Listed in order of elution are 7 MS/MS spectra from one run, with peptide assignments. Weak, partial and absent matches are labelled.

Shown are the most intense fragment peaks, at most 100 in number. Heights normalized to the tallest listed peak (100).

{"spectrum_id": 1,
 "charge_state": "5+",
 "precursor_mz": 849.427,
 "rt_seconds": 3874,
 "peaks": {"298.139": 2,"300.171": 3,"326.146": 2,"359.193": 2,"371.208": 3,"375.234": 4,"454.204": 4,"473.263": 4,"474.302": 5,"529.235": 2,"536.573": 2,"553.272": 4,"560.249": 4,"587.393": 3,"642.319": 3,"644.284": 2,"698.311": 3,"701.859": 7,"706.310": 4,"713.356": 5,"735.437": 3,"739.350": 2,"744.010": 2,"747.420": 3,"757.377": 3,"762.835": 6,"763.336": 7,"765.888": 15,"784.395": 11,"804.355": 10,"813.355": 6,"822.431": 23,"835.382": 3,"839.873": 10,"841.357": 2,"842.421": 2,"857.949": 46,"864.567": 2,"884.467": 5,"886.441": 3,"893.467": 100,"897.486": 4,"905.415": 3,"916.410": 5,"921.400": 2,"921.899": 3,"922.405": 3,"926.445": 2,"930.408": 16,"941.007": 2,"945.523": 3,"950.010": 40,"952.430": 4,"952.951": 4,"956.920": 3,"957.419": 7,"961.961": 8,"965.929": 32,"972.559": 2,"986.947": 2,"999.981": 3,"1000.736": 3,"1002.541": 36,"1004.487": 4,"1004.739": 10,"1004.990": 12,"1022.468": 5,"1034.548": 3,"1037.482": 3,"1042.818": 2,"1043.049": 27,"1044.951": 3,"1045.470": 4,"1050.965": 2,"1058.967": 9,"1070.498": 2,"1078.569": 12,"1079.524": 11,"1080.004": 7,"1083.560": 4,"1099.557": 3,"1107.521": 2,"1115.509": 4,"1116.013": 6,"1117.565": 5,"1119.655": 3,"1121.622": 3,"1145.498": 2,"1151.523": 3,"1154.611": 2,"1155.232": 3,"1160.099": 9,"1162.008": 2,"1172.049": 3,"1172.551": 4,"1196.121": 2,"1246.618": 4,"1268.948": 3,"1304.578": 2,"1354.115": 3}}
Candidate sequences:
  LIPNNQVWRPC[Carbamidomethyl]DGAETAYAWLAALQREN[Deamidated]GPTC[Carbamidomethyl]LVLSR selected as M+2 - fairly confident
Explained intensity: 57%
Source protein: Transketolase, plasmid (cbbTP, P21726)
Organism: Cupriavidus necator
Order not fixed by the main ion series: L1-R9, P10-T16, P30-T31, L35-R37
Labelled peaks:
* 375.234 = y3
* 474.302 = y4
* 587.393 = y5
* 747.420 = y6
* 945.523 = y8
* 473.263 = y8²⁺
* 1002.541 = y9
* 1117.565 = y10
* 1246.618 = y11
* 701.859 = y12²⁺
* 765.888 = y13²⁺
* 822.431 = y14²⁺
* 857.949 = y15²⁺
* 893.467 = y16²⁺
* 950.010 = y17²⁺
* 1043.049 = y18²⁺
* 1078.569 = y19²⁺
* 1160.099 = y20²⁺
* 1121.622 = b9
* 926.445 = b16²⁺
* 961.961 = b17²⁺
* 1172.049 = b20²⁺
* 757.377 = y13-NH3²⁺
* 884.467 = y16-H2O²⁺
* 941.007 = y17-H2O²⁺
* 952.951 = b17-H2O²⁺
* 1070.498 = b19-NH3²⁺
* 300.171 = internal WL
* 326.146 = internal PNN
* 371.208 = internal AWL
* 454.204 = internal PNNQ
* 529.235 = internal QREN[Deamidated]
* 553.272 = internal PNNQV
* 739.350 = internal PNNQVW
* 1172.551 = b20²⁺ isotope

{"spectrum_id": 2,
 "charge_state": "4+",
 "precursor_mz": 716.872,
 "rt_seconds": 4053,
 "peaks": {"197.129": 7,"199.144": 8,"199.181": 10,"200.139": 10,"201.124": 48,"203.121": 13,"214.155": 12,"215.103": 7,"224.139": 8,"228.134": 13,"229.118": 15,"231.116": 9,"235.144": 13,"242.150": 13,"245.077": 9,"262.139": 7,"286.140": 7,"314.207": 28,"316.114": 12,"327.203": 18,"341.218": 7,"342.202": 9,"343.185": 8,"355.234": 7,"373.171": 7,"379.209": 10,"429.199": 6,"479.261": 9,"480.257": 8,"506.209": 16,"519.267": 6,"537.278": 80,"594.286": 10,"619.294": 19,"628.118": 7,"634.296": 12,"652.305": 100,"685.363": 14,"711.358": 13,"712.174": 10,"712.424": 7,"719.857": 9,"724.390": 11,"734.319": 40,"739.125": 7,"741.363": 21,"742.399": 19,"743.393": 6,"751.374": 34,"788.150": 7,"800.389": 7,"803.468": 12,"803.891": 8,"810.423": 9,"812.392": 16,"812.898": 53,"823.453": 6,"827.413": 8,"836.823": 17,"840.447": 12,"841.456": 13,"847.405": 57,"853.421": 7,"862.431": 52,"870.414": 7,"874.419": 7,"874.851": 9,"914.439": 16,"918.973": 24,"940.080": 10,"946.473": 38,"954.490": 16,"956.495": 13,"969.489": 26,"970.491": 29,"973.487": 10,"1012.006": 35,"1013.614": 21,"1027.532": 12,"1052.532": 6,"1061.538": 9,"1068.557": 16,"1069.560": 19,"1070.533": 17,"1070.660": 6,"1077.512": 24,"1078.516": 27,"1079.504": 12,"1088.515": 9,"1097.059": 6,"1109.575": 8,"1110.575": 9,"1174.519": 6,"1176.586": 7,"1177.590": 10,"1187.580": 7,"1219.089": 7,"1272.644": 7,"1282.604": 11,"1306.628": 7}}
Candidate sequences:
  TVLLDEAVDALVWRPDGVYVDGTFGR selected as M+1 - confident
Explained intensity: 47%
Source protein: Ribosomal RNA small subunit methyltransferase H (rsmH, Q0K6L6)
Organism: Cupriavidus necator
Order not fixed by the main ion series: T1-V2, D5-E6, P15-D16, G17-V18, F24-R26
Labelled peaks:
* 379.209 = y3
* 480.257 = y4
* 537.278 = y5
* 652.305 = y6
* 751.374 = y7
* 914.439 = y8
* 1070.533 = y10
* 1282.604 = y12
* 719.857 = y13²⁺
* 812.898 = y14²⁺
* 862.431 = y15²⁺
* 918.973 = y16²⁺
* 954.490 = y17²⁺
* 1012.006 = y18²⁺
* 1061.538 = y19²⁺
* 1097.059 = y20²⁺
* 1219.089 = y22²⁺
* 201.124 = b2
* 314.207 = b3
* 742.399 = b7
* 956.495 = b9
* 1027.532 = b10
* 519.267 = y5-H2O
* 634.296 = y6-H2O
* 803.891 = y14-H2O²⁺
* 853.421 = y15-H2O²⁺
* 724.390 = b7-H2O
* 823.453 = b8-H2O
* 215.103 = internal VD
* 229.118 = internal LD
* 245.077 = internal DE
* 286.140 = internal AVD
* 316.114 = internal DEA
* 342.202 = internal LLD
* 343.185 = internal WR
* 373.171 = internal VDGT
* 429.199 = internal LDEA

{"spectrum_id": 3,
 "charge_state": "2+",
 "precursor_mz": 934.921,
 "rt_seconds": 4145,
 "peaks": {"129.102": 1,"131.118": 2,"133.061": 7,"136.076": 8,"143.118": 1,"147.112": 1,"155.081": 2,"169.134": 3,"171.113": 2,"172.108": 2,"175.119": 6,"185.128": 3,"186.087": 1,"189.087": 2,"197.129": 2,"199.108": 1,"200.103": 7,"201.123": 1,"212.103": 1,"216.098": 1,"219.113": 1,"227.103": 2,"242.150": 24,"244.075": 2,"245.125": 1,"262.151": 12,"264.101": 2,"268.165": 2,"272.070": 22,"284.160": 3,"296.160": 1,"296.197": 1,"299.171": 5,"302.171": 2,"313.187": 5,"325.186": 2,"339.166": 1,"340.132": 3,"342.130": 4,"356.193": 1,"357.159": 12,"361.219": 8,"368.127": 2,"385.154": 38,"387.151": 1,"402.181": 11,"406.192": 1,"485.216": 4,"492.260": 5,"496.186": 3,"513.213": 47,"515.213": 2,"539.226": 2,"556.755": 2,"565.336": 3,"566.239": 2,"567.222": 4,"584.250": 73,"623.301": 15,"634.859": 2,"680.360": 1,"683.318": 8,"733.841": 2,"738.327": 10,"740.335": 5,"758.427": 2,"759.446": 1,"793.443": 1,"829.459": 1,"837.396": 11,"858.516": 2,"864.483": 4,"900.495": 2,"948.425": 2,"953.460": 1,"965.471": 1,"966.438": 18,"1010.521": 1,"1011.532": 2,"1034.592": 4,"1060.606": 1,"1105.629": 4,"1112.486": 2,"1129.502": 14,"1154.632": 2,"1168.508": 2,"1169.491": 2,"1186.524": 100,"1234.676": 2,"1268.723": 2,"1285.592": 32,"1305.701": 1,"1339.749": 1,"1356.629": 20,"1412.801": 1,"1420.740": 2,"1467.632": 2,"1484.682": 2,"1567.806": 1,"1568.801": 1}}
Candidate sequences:
  C[Carbamidomethyl]Q[Ammonia-loss]LQAVGYEVDMMVSR - leaning
Labelled peaks:
* 175.119 = y1
* 262.151 = y2
* 361.219 = y3
* 492.260 = y4
* 623.301 = y5
* 738.327 = y6
* 837.396 = y7
* 966.438 = y8
* 1129.502 = y9
* 1186.524 = y10
* 1285.592 = y11
* 1356.629 = y12
* 1484.682 = y13
* 272.070 = b2
* 385.154 = b3
* 513.213 = b4
* 584.250 = b5
* 683.318 = b6
* 740.335 = b7
* 245.125 = y2-NH3
* 948.425 = y8-H2O
* 1168.508 = y10-H2O
* 1169.491 = y10-NH3
* 733.841 = y13-H2O²⁺
* 368.127 = b3-NH3
* 496.186 = b4-NH3
* 566.239 = b5-H2O
* 567.222 = b5-NH3
* 244.075 = a2
* 357.159 = a3
* 485.216 = a4
* 143.118 = internal AV-CO
* 171.113 = internal AV
* 172.108 = internal QA-CO
* 200.103 = internal QA
* 242.150 = internal LQ
* 299.171 = internal QAV
* 313.187 = internal LQA
* 356.193 = internal QAVG
* 136.076 = imm(Y)

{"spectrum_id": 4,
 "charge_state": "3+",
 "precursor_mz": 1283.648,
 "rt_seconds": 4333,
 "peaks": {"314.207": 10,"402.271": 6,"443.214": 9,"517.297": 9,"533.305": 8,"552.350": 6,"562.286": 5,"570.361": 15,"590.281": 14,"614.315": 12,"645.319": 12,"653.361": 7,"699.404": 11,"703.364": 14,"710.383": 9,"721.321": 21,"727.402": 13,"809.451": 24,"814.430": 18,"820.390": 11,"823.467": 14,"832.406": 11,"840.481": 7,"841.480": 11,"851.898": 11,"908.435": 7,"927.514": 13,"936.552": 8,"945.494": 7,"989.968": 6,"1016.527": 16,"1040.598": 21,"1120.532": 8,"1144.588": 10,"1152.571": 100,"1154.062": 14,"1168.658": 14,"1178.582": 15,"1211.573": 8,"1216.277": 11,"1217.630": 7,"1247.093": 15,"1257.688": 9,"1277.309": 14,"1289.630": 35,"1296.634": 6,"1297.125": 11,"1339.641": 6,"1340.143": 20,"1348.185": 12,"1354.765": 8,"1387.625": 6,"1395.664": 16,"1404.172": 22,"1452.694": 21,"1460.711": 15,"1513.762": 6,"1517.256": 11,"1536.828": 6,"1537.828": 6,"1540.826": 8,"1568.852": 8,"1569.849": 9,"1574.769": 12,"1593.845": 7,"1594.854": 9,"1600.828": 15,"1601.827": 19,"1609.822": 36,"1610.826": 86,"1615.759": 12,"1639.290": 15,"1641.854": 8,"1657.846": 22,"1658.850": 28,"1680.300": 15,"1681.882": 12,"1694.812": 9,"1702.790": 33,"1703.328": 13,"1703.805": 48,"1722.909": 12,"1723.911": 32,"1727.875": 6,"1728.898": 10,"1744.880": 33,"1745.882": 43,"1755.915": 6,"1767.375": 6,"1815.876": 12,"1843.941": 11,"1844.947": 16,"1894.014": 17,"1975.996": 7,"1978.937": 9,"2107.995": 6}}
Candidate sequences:
  TVIKQEDLIQSVADSLQYISYYHPMDYITSLGR selected as M+2 - confident
Explained intensity: 60%
Source protein: Fumarate hydratase class I (fumA, Q0K8Q6)
Organism: Cupriavidus necator
Order not fixed by the main ion series: T1-V2, S15-Q17, P24-D26, Y27-I28, T29-R33
Labelled peaks:
* 533.305 = y5
* 809.451 = y7
* 1152.571 = y10
* 1289.630 = y11
* 645.319 = y11²⁺
* 1452.694 = y12
* 1615.759 = y13
* 1702.790 = y14
* 851.898 = y14²⁺
* 1815.876 = y15
* 908.435 = y15²⁺
* 1978.937 = y16
* 989.968 = y16²⁺
* 1154.062 = y19²⁺
* 1211.573 = y20²⁺
* 1247.093 = y21²⁺
* 1296.634 = y22²⁺
* 1340.143 = y23²⁺
* 1404.172 = y24²⁺
* 1460.711 = y25²⁺
* 1517.256 = y26²⁺
* 1574.769 = y27²⁺
* 1639.290 = y28²⁺
* 1703.328 = y29²⁺
* 1767.375 = y30²⁺
* 1178.582 = y30³⁺
* 1216.277 = y31³⁺
* 314.207 = b3
* 570.361 = b5
* 699.404 = b6
* 814.430 = b7
* 927.514 = b8
* 1040.598 = b9
* 1168.658 = b10
* 1354.765 = b12
* 1540.826 = b14
* 1016.527 = b18²⁺
* 1348.185 = b23²⁺
* 1395.664 = y24-NH3²⁺
* 1694.812 = y29-NH3²⁺
* 552.350 = b5-H2O
* 1610.826 = b15-NH3
* 1723.911 = b16-NH3
* 1277.309 = parent-NH3³⁺
* 721.321 = internal PMDYIT
* 1297.125 = y22²⁺ isotope
* 1703.805 = y14 isotope

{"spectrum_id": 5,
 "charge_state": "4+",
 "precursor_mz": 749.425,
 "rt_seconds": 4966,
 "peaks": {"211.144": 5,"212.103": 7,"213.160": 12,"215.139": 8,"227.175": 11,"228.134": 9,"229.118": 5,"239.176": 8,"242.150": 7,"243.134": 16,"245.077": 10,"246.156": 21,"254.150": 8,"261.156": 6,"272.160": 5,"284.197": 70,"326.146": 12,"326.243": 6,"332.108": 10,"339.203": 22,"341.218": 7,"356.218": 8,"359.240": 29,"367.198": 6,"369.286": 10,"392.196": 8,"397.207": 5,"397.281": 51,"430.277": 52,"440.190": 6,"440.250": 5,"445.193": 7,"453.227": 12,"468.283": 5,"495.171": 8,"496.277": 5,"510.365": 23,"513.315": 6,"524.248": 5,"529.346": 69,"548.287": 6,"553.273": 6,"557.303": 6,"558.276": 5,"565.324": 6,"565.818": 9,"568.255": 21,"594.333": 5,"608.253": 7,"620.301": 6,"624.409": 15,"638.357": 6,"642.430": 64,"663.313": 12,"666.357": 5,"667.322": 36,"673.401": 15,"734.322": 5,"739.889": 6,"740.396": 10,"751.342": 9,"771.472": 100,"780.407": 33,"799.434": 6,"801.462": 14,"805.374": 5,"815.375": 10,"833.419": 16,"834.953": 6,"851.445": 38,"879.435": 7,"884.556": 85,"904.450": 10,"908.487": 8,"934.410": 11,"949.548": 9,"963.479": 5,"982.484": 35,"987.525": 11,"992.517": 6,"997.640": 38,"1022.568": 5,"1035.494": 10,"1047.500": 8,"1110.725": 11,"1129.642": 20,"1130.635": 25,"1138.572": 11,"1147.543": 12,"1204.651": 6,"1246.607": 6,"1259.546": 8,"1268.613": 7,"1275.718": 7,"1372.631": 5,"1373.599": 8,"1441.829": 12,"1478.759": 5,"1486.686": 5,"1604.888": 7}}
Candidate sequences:
  AIVIINPNNPTGALYSDELLLEIVAIAR selected as M+2 - confident
Explained intensity: 59%
Source protein: alanine transaminase (H16_A2267, Q0K9F7)
Organism: Cupriavidus necator
Order not fixed by the main ion series: A1-V3, P7-N9, P10-L14, S16-E18, A27-R28
Labelled peaks:
* 246.156 = y2
* 359.240 = y3
* 430.277 = y4
* 529.346 = y5
* 642.430 = y6
* 771.472 = y7
* 884.556 = y8
* 997.640 = y9
* 1110.725 = y10
* 1441.829 = y13
* 1604.888 = y14
* 1022.568 = y19²⁺
* 284.197 = b3
* 397.281 = b4
* 510.365 = b5
* 624.409 = b6
* 949.548 = b9
* 1129.642 = b11-H2O
* 369.286 = a4
* 212.103 = internal NP
* 213.160 = internal IV
* 215.139 = internal EL-CO
* 227.175 = internal II
* 228.134 = internal IN
* 242.150 = internal GAL
* 243.134 = internal EL
* 245.077 = internal DE
* 326.146 = internal NPN
* 326.243 = internal IVI
* 332.108 = internal SDE
* 341.218 = internal IIN
* 356.218 = internal ELL
* 440.190 = internal NPNN
* 440.250 = internal PTGAL
* 445.193 = internal SDEL
* 495.171 = internal YSDE
* 524.248 = internal PNNPT
* 1130.635 = b11-H2O isotope

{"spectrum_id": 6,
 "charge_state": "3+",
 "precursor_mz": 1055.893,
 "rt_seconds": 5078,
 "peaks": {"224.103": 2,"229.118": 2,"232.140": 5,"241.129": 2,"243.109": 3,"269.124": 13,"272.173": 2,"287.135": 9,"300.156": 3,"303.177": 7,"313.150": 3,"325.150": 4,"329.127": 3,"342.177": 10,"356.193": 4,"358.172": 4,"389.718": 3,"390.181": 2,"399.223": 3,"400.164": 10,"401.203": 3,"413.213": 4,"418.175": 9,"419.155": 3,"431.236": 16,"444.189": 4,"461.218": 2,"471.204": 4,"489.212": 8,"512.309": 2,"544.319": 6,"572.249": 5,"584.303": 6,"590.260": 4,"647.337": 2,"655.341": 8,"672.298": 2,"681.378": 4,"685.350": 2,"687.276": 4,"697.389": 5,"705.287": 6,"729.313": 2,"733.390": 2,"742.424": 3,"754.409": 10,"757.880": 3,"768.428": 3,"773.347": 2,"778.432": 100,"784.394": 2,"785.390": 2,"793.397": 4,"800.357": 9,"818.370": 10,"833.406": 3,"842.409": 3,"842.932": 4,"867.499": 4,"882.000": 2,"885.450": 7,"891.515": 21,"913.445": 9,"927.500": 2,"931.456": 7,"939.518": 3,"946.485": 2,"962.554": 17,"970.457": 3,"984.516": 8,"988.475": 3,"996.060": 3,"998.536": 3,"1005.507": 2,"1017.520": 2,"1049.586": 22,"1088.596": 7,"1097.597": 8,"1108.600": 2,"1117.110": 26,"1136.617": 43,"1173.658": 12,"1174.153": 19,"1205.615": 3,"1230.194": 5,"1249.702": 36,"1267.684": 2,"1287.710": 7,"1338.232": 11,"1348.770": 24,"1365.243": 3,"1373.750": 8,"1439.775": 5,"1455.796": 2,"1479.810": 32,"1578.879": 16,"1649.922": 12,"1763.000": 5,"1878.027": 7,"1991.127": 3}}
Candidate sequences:
  GASAMATDLLGGQIDLAVMVLSSALPHIQAGR selected as M+2 - confident
Explained intensity: 79%
Source protein: Probable extra-cytoplasmic solute receptor (H16_A0091, Q0KFH8)
Organism: Cupriavidus necator
Order not fixed by the main ion series: G1-A4, G12-Q13, G31-R32
Labelled peaks:
* 232.140 = y2
* 303.177 = y3
* 431.236 = y4
* 544.319 = y5
* 681.378 = y6
* 778.432 = y7
* 389.718 = y7²⁺
* 891.515 = y8
* 962.554 = y9
* 1049.586 = y10
* 1136.617 = y11
* 1249.702 = y12
* 1348.770 = y13
* 1479.810 = y14
* 1578.879 = y15
* 1649.922 = y16
* 1763.000 = y17
* 882.000 = y17²⁺
* 1878.027 = y18
* 939.518 = y18²⁺
* 1991.127 = y19
* 996.060 = y19²⁺
* 1088.596 = y21²⁺
* 1117.110 = y22²⁺
* 1173.658 = y23²⁺
* 1230.194 = y24²⁺
* 1287.710 = y25²⁺
* 1338.232 = y26²⁺
* 1373.750 = y27²⁺
* 287.135 = b4
* 418.175 = b5
* 489.212 = b6
* 590.260 = b7
* 705.287 = b8
* 818.370 = b9
* 931.456 = b10
* 988.475 = b11
* 1108.600 = y22-NH3²⁺
* 1365.243 = y27-NH3²⁺
* 269.124 = b4-H2O
* 400.164 = b5-H2O
* 471.204 = b6-H2O
* 572.249 = b7-H2O
* 687.276 = b8-H2O
* 800.357 = b9-H2O
* 913.445 = b10-H2O
* 390.181 = a5
* 461.218 = a6
* 229.118 = internal DL
* 243.109 = internal GGQ
* 300.156 = internal DLA
* 356.193 = internal LGGQ
* 399.223 = internal DLLG
* 401.203 = internal ATDL
* 1174.153 = y23²⁺ isotope

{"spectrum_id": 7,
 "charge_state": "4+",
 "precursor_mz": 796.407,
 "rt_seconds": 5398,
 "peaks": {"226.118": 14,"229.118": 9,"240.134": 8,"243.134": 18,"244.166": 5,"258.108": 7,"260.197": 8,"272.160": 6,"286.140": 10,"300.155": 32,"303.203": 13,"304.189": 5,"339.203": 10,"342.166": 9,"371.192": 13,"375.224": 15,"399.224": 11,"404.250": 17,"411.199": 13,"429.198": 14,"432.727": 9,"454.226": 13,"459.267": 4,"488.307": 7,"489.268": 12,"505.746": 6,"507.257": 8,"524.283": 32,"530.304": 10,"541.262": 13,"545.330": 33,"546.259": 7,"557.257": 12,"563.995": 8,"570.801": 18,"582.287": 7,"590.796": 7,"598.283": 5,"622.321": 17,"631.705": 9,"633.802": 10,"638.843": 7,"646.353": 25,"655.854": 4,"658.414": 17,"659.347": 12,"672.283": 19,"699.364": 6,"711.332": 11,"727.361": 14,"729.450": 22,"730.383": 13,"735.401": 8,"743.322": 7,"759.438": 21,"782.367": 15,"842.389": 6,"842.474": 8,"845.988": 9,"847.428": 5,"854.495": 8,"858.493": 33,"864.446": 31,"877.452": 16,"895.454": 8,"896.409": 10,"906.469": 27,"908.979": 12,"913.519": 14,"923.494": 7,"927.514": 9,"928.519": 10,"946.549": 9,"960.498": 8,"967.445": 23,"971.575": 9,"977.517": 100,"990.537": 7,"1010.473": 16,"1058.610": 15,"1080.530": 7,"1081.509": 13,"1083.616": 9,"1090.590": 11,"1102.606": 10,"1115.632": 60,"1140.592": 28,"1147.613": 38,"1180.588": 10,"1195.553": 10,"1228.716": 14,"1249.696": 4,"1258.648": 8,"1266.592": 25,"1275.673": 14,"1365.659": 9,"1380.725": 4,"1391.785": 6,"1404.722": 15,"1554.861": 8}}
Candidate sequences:
  ANPQIDQEALDAVIGEIEQGIAM[Oxidation]LNQTVGK selected as M+1 - confident
Explained intensity: 42%
Source protein: Cell division protein ZapD (zapD, Q0K6N8)
Organism: Cupriavidus necator
Order not fixed by the main ion series: A1-Q4, D6-E8, I14-I17, N25-Q26, V28-K30
Labelled peaks:
* 303.203 = y3
* 404.250 = y4
* 646.353 = y6
* 759.438 = y7
* 906.469 = y8
* 977.517 = y9
* 1090.590 = y10
* 1147.613 = y11
* 1275.673 = y12
* 1404.722 = y13
* 908.979 = y17²⁺
* 411.199 = b4
* 524.283 = b5
* 896.409 = b8
* 967.445 = b9
* 1080.530 = b10
* 1195.553 = b11
* 1266.592 = b12
* 1365.659 = b13
* 842.474 = y8-CH4SO
* 1083.616 = y11-CH4SO
* 1258.648 = y12-NH3
* 507.257 = b5-NH3
* 286.140 = internal DAV
* 300.155 = internal ALD
* 339.203 = internal PQI
* 371.192 = internal IEQ
* 399.224 = internal LDAV
* 429.198 = internal EALD
* 454.226 = internal PQID
* 582.287 = internal PQIDQ
* 711.332 = internal PQIDQE

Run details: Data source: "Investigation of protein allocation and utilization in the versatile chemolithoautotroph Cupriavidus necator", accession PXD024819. Organism: Cupriavidus necator H16. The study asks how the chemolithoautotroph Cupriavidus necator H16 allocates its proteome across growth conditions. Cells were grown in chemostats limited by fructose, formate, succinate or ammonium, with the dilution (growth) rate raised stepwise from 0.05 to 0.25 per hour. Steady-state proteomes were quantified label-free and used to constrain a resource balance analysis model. Experimental condition: strain: H16 (DSM 428); genome: GCA_000009285.2; material: whole cells; setting: chemostat steady state; medium: minimal medium, ammonium limitation (fructose carbon source); dilution rate: 0.20 per hour. Proteolytic enzyme: trypsin. Measured on Q Exactive HF (HCD).